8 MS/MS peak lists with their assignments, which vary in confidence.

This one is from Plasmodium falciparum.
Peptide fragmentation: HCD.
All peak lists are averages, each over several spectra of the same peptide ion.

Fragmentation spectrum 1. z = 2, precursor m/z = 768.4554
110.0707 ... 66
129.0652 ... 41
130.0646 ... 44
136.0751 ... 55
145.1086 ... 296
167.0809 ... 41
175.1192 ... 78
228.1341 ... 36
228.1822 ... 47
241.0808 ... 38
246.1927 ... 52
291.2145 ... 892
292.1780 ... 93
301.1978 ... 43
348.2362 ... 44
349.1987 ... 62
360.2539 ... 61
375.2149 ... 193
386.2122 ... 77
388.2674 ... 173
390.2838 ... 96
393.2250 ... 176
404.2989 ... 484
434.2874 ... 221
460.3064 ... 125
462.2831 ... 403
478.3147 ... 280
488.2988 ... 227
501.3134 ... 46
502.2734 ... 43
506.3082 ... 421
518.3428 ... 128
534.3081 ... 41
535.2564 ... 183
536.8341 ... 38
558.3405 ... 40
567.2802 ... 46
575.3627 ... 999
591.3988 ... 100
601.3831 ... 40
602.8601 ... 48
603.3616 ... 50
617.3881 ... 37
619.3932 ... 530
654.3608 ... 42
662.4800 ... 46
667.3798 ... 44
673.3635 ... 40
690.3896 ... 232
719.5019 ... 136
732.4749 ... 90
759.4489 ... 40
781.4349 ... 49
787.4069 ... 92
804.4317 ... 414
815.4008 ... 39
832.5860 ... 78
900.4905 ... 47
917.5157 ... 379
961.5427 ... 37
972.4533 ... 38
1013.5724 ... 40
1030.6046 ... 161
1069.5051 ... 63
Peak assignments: 291.21 (y1) | 404.30 (y2) | 518.34 (y3) | 575.36 (y4) | 690.39 (y5) | 804.43 (y6) | 917.52 (y7) | 1030.60 (y8) | 292.18 (b1) | 393.23 (b2) | 506.31 (b3) | 619.39 (b4) | 732.47 (b5) | 961.54 (b7) | 501.31 (y3-NH3) | 558.34 (y4-NH3) | 673.36 (y5-NH3) | 787.41 (y6-NH3) | 900.49 (y7-NH3) | 1013.57 (y8-NH3) | 375.21 (b2-H2O) | 488.30 (b3-H2O) | 601.38 (b4-H2O) | 478.31 (a3) | 591.40 (a4) | 759.45 (p-H2O 2+) | 228.13 (int LN) | 145.11 (tag ion)
What it could be:
#1 [+144.1021]-FTILLNDGNIK[+144.1021] | 0.99

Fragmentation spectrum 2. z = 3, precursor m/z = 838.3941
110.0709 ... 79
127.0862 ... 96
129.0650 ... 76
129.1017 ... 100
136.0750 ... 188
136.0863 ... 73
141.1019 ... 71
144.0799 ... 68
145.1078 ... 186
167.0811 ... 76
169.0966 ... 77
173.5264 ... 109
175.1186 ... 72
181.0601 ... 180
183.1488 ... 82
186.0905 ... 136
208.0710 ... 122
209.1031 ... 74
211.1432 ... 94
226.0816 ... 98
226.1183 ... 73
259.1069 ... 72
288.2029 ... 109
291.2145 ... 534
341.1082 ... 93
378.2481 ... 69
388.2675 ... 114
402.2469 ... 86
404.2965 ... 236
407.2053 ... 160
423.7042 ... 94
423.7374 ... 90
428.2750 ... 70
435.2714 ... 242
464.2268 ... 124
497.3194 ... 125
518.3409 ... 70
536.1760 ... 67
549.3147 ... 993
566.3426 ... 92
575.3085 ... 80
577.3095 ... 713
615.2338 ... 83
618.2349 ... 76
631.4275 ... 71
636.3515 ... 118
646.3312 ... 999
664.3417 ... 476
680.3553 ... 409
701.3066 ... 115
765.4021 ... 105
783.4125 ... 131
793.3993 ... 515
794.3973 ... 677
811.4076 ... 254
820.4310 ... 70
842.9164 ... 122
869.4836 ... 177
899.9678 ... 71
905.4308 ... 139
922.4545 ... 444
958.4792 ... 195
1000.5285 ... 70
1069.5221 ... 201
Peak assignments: 175.12 (y1) | 288.20 (y2) | 435.27 (y3) | 549.31 (y4) | 680.36 (y5) | 794.40 (y6) | 922.45 (y7) | 1069.52 (y8) | 407.21 (b2) | 464.23 (b3) | 577.31 (b4) | 664.34 (b5) | 811.41 (b6) | 958.48 (b7) | 905.43 (y7-NH3) | 646.33 (b5-H2O) | 793.40 (b6-H2O) | 636.35 (a5) | 783.41 (a6) | 145.11 (tag ion)
What it could be:
#1 [+144.1021]-FDGLSFFENNEFQNMNFIR | 0.99

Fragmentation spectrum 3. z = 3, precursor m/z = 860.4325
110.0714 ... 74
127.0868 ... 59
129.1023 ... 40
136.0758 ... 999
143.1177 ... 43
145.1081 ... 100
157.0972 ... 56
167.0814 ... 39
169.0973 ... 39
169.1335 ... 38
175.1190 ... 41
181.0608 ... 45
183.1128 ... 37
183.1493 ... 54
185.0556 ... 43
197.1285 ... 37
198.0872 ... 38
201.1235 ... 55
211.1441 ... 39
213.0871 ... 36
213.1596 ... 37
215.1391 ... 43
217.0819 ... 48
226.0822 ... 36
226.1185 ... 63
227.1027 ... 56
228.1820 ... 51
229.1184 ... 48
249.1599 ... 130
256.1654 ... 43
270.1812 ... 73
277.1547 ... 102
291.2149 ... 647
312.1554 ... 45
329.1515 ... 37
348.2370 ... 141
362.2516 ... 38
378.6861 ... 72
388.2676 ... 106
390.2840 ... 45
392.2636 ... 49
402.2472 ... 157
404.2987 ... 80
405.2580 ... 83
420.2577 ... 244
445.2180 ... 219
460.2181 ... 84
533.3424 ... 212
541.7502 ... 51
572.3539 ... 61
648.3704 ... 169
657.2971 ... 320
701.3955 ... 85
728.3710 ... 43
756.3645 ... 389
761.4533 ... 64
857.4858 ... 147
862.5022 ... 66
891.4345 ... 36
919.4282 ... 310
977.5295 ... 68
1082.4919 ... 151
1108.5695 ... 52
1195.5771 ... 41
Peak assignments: 291.21 (y1) | 420.26 (y2) | 533.34 (y3) | 648.37 (y4) | 761.45 (y5) | 862.50 (y6) | 977.53 (y7) | 1108.57 (y8) | 445.22 (b3) | 657.30 (b5) | 756.36 (b6) | 919.43 (b7) | 1082.49 (b8) | 1195.58 (b9) | 402.25 (y2-H2O) | 728.37 (a6) | 891.43 (a7) | 197.13 (int TL-H2O) | 201.12 (int LD-CO) | 213.09 (int PD) | 215.14 (int TL) | 217.08 (int DT) | 229.12 (int LD) | 249.16 (int YI-CO) | 277.15 (int YI) | 312.16 (int PDV) | 136.08 (imm(Y)) | 145.11 (tag ion)
What it could be:
#1 [+144.1021]-DANPDVYYIYLMDTLDIEK[+144.1021] | 0.99

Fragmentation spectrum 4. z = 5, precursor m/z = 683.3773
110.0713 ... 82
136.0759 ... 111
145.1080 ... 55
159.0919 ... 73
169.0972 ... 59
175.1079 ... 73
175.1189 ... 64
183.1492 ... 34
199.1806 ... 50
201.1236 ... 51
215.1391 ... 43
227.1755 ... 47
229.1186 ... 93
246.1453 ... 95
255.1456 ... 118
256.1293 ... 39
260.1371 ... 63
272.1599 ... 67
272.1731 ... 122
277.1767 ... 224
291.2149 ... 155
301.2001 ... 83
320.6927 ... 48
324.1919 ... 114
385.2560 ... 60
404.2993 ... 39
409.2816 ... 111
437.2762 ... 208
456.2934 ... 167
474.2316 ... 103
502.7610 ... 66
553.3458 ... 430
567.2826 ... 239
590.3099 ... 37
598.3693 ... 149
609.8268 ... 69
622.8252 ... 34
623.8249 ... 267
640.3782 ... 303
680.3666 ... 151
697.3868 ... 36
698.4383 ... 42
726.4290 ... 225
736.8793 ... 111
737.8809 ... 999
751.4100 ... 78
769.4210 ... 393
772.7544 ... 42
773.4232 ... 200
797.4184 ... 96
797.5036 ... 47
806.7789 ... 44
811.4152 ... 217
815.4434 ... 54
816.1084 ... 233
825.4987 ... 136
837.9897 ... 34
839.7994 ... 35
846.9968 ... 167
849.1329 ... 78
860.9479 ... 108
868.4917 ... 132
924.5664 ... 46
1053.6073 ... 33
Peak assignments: 175.12 (y1) | 272.17 (y2) | 385.26 (y3) | 456.29 (y4) | 553.35 (y5) | 277.18 (y5 2+) | 640.38 (y6) | 320.69 (y6 2+) | 769.42 (y7) | 868.49 (y8) | 847.00 (y14 2+) | 260.14 (b1) | 474.23 (b3) | 502.76 (b6 2+) | 567.28 (b7 2+) | 623.82 (b8 2+) | 680.37 (b9 2+) | 737.88 (b10 2+) | 811.42 (b11 2+) | 860.95 (b12 2+) | 697.39 (b14 3+) | 773.42 (b16 3+) | 816.11 (b17 3+) | 849.13 (b18 3+) | 255.15 (y2-NH3) | 751.41 (y7-H2O) | 837.99 (y14-H2O 2+) | 169.10 (int PA) | 199.18 (int LL-CO) | 201.12 (int LD-CO) | 227.18 (int LL) | 229.12 (int LD) | 256.13 (int SPA) | 598.37 (int PK[+144.1021]LD) | 726.43 (int PK[+144.1021]LDQ) | 825.50 (int PK[+144.1021]LDQV) | 145.11 (tag ion)
What it could be:
#1 [+144.1021]-DVDEEK[+144.1021]ELLDFVPK[+144.1021]LDQVVESPAIPR | 0.99

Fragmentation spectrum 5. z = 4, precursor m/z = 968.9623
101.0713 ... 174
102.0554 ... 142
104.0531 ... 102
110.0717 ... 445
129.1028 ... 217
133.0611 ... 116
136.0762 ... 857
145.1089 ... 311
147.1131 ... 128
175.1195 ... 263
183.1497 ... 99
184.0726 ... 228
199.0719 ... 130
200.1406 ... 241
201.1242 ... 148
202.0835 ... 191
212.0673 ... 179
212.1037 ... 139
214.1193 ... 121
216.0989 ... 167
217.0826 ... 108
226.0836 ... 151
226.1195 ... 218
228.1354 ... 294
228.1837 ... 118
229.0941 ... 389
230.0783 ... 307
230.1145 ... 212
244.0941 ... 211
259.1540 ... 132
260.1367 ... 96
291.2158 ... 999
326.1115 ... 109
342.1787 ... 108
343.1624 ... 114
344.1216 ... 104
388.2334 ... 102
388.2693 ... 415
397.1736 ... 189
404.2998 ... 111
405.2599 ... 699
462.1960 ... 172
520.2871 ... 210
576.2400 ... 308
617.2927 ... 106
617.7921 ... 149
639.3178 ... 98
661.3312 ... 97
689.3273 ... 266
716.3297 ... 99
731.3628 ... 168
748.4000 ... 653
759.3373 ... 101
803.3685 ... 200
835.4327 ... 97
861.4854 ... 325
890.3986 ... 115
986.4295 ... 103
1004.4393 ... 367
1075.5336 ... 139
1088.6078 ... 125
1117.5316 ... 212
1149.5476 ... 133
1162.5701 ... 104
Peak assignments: 291.22 (y1) | 405.26 (y2) | 520.29 (y3) | 748.40 (y5) | 861.49 (y6) | 1088.61 (y8) | 260.14 (b1) | 462.20 (b3) | 576.24 (b4) | 689.33 (b5) | 803.37 (b6) | 890.40 (b7) | 1004.44 (b8) | 1117.53 (b9) | 388.23 (y2-NH3) | 731.36 (y5-NH3) | 986.43 (b8-H2O) | 661.33 (a5) | 184.07 (int NS-H2O) | 200.14 (int NI-CO) | 202.08 (int NS) | 214.12 (int VN) | 216.10 (int NE-CO) | 226.08 (int NE-H2O) | 228.14 (int NI) | 229.09 (int NN) | 230.08 (int DN) | 244.09 (int NE) | 342.18 (int NIN) | 343.16 (int DNI) | 102.06 (imm(E)) | 110.07 (imm(H)) | 136.08 (imm(Y)) | 145.11 (tag ion)
What it could be:
#1 [+144.1021]-DSDNINSNIYNNINNNHNNNNEVNLIVEDNK[+144.1021] | 0.90

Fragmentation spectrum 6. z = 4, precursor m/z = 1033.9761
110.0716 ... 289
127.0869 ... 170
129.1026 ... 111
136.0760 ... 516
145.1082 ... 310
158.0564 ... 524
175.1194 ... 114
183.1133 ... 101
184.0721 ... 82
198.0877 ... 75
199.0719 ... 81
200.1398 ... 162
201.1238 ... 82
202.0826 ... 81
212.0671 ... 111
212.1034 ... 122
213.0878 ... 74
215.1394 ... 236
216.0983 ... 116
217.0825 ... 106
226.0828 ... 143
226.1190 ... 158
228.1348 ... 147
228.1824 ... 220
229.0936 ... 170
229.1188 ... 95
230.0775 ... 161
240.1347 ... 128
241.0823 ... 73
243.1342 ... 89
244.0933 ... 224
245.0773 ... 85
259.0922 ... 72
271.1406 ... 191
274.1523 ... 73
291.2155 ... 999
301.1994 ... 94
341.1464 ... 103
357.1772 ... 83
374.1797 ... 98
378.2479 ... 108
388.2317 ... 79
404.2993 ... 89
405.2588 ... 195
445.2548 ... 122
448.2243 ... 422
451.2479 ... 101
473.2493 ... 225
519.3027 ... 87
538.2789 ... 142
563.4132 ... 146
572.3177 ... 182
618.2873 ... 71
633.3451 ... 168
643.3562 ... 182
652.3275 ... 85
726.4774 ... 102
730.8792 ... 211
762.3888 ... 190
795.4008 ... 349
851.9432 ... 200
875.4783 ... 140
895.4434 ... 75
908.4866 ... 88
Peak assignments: 291.22 (y1) | 451.25 (y2) | 538.28 (y3) | 652.33 (y4) | 374.18 (b2) | 473.25 (b3) | 572.32 (b4) | 643.36 (b5) | 895.44 (b7) | 448.22 (b7 2+) | 445.25 (a3) | 357.18 (int EIN) | 110.07 (imm(H)) | 136.08 (imm(Y)) | 145.11 (tag ion)
What it could be:
#1 [+144.1021]-DNVVAHDIFDEINK[+144.1021]NVC[+57.0215]DETYNNTNEENSC[+57.0215]K[+144.1021] | 0.90

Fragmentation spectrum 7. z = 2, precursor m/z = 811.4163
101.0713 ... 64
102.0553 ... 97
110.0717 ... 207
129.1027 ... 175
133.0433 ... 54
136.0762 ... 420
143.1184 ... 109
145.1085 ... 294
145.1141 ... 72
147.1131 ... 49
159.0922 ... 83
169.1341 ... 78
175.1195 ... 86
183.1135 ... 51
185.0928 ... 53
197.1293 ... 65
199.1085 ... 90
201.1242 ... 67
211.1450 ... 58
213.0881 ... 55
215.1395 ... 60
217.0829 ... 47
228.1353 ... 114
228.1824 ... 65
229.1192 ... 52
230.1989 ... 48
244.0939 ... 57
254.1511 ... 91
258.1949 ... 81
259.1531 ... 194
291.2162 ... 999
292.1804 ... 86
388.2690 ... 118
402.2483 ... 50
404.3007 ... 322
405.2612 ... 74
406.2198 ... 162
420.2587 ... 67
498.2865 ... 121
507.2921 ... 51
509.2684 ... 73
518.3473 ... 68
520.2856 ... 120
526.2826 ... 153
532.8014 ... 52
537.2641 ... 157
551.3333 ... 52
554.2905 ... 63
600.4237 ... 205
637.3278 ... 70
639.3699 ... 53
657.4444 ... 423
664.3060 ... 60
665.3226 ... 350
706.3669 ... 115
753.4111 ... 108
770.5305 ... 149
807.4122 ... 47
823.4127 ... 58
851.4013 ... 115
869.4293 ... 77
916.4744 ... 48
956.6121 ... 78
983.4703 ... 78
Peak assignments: 291.22 (y1) | 520.29 (y3) | 706.37 (y4) | 869.43 (y5) | 983.47 (y6) | 292.18 (b1) | 526.28 (b3) | 639.37 (b4) | 753.41 (b5) | 916.47 (b6) | 498.29 (a3) | 136.08 (imm(Y)) | 159.09 (imm(W)) | 145.11 (tag ion)
What it could be:
#1 [+144.1021]-FSFLNYWNDK[+144.1021] | 0.99

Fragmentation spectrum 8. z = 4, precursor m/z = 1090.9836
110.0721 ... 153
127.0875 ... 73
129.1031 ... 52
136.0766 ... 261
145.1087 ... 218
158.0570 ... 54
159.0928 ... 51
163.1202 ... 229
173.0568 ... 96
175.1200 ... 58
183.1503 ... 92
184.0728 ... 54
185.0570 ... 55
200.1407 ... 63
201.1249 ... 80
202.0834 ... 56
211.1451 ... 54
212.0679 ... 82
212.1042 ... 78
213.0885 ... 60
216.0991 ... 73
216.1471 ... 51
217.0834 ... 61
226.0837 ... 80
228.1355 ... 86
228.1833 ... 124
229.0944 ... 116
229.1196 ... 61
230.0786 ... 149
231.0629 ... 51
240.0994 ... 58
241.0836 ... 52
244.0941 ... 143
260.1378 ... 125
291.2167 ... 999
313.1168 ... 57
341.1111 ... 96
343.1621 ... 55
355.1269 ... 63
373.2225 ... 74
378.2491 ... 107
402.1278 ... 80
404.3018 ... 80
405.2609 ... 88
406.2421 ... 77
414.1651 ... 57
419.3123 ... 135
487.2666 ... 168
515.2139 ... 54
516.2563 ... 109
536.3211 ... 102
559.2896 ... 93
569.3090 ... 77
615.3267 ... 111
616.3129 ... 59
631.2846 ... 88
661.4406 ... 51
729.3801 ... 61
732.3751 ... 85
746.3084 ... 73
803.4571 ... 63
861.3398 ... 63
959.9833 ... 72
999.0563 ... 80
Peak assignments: 291.22 (y1) | 406.24 (y2) | 569.31 (y3) | 732.38 (y4) | 959.98 (y14 2+) | 260.14 (b1) | 373.22 (b2) | 487.27 (b3) | 615.33 (b4) | 136.08 (imm(Y)) | 145.11 (tag ion)
What it could be:
#1 [+144.1021]-DINQNNDSNNM[+15.9949]QENEEYETPIFANRDEMIYYDK[+144.1021] | 0.70
#2 [+144.1021]-DINQNNDSNNMQENEEYETPIFANRDEM[+15.9949]IYYDK[+144.1021] | 0.20